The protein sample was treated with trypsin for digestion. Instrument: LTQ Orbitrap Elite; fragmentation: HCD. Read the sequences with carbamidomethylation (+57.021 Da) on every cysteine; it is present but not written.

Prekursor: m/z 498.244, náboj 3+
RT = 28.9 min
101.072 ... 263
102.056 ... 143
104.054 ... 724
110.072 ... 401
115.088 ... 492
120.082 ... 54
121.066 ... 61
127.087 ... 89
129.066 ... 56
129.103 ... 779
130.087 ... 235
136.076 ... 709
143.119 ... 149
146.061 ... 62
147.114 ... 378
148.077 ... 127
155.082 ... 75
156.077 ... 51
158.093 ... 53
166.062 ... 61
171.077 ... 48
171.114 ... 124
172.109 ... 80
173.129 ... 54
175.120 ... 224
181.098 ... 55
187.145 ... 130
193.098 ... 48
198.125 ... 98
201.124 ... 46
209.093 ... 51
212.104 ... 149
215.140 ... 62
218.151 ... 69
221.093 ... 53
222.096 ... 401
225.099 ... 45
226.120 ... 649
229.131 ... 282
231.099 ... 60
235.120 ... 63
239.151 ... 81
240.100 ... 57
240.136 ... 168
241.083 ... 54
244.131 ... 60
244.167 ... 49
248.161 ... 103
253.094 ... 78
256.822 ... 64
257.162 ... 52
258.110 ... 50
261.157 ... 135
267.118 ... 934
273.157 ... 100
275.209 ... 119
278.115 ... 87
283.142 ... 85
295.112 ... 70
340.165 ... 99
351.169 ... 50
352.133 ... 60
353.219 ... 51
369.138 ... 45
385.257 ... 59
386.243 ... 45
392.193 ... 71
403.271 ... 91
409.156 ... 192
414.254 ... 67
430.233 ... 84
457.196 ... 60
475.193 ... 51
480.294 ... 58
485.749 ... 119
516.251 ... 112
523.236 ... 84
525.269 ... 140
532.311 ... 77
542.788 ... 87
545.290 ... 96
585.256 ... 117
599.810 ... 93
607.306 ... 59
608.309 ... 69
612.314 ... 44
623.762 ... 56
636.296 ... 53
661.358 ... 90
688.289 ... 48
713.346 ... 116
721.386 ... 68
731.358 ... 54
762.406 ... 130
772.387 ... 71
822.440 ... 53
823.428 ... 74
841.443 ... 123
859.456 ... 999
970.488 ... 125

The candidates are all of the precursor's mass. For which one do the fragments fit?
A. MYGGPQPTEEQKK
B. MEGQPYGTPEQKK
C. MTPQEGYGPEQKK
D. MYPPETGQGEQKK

Answer: A

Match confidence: high, 99%
Ions assigned: y7 859.456 | a2 267.118 | y1-H2O 129.103 | imm. M 104.054 | imm. Y 136.076 | y1 147.114 | imm. Q 101.072 | y1-NH3 130.087 | b4 409.156 | int(GGP) 212.104 | imm. E 102.056 | y6 762.406 | y8-NH3 970.488 | y7-H2O 841.443 | y8-NH3++ 485.749 | y2 275.209 | int(PTEEQ) 585.256 | int(PTEEQK) 713.346 | int(GGPQ) 340.165 | y11++ 599.810 | y3 403.271 | y5 661.358 | y9++ 542.788 | int(YGG) 278.115 | int(GPQ) 283.142 | y7++ 430.233 | y4 532.311 | b2 295.112 | b3 352.133 | int(PTEE) 457.196 | y3-H2O 385.257 | y3-NH3 386.243